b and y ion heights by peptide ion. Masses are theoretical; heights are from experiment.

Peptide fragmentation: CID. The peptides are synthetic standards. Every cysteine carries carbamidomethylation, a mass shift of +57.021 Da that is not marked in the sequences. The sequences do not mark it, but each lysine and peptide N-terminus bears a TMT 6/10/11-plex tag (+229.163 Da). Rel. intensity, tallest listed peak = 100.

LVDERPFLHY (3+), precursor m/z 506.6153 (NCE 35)
182.081 : 1 (y1)
319.140 : 2 (y2)
416.727 : 3 (y6²⁺)
421.750 : 2 (b5²⁺)
481.248 : 100 (y7²⁺)
557.350 : 54 (b3)
600.353 : 16 (b8²⁺)
668.882 : 15 (b9²⁺)
676.345 : 1 (y5)

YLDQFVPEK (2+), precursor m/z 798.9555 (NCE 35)
376.276 : 19 (y1)
393.234 : 12 (b1)
505.318 : 3 (y2)
506.318 : 10 (b2)
602.371 : 100 (y3)
621.345 : 78 (b3)
701.440 : 17 (y4)
749.403 : 14 (b4)
848.508 : 10 (y5)
896.472 : 33 (b5)
976.567 : 33 (y6)
995.540 : 58 (b6)
1091.593 : 11 (y7)
1092.593 : 4 (b7)
1204.677 : 9 (y8)
1221.635 : 8 (b8)

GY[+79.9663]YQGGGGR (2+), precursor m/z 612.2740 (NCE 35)
175.119 : 20 (y1)
202.106 : 1 (y5²⁺)
232.140 : 11 (y2)
266.135 : 4 (y6²⁺)
287.192 : 14 (b1)
289.162 : 25 (y3)
346.183 : 35 (y4)
347.667 : 2 (y7²⁺)
403.205 : 42 (y5)
469.182 : 34 (y8²⁺)
530.221 : 56 (b2)
531.263 : 47 (y6)
693.285 : 25 (b3)
694.327 : 24 (y7)
821.343 : 100 (b4)
878.365 : 69 (b5)
935.386 : 53 (b6)
937.356 : 11 (y8)
992.408 : 32 (b7)
1049.429 : 85 (b8)

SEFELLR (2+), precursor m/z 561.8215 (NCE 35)
175.119 : 25 (y1)
288.203 : 3 (y2)
317.202 : 8 (b1)
401.287 : 58 (y3)
446.245 : 29 (b2)
530.330 : 6 (y4)
593.313 : 15 (b3)
677.398 : 29 (y5)
722.356 : 100 (b4)
806.441 : 9 (y6)
835.440 : 88 (b5)
948.524 : 46 (b6)

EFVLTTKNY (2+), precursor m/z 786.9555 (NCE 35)
359.213 : 52 (b1)
377.718 : 1 (y4²⁺)
506.281 : 71 (b2)
534.319 : 3 (y7²⁺)
605.350 : 94 (b3)
607.853 : 4 (y8²⁺)
639.397 : 80 (b7²⁺)
653.382 : 29 (y3)
696.419 : 93 (b8²⁺)
718.434 : 60 (b4)
754.430 : 52 (y4)
819.481 : 28 (b5)
855.477 : 84 (y5)
920.529 : 10 (b6)
968.561 : 100 (y6)
1067.630 : 44 (y7)
1214.698 : 56 (y8)